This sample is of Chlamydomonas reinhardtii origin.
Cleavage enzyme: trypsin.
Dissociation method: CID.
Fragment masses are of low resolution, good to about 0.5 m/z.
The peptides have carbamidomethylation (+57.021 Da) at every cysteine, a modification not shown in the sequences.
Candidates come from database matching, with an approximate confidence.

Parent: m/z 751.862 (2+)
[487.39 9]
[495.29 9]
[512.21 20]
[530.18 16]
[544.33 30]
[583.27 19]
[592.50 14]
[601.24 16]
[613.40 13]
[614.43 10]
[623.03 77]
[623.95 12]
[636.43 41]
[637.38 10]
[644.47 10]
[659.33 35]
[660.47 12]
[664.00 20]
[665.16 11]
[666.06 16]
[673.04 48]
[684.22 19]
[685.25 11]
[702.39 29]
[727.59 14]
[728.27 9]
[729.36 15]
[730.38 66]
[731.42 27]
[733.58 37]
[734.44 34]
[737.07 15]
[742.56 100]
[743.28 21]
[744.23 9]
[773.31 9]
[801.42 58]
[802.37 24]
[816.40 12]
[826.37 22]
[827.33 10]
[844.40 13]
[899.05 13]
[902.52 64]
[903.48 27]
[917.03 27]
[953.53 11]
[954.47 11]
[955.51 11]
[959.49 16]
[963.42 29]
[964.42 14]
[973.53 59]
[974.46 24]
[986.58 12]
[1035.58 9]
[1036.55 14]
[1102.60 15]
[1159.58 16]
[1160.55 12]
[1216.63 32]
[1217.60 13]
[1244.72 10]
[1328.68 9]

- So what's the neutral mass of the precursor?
  It comes to 1501.709 Da, via (m/z − 1.00728) × 2.

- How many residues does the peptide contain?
  Residue count: 18.

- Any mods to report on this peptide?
  Negative.

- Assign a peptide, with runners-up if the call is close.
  {"SAGAGGEATAADGGAALR": "high"}

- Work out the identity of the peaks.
  487.39: y5 or y11^2
512.21: b7-18
530.18: b7
544.33: y6
583.27: b8-18
601.24: b8
644.47: y15^2
659.33: y7
660.47: y7 iso1
673.04: y16^2
684.22: b9-18
685.25: b9-18 iso1
702.39: b9
730.38: y8
731.42: y8 iso1
742.56: precursor-18^2
773.31: b10
801.42: y9
802.37: y9 iso1
826.37: b11-18
827.33: b11-18 iso1
844.40: b11
902.52: y10
903.48: y10 iso1
955.51: y11-18
959.49: b12
973.53: y11
974.46: y11 iso1
1102.60: y12
1159.58: y13
1160.55: y13 iso1
1216.63: y14
1217.60: y14 iso1
1328.68: b17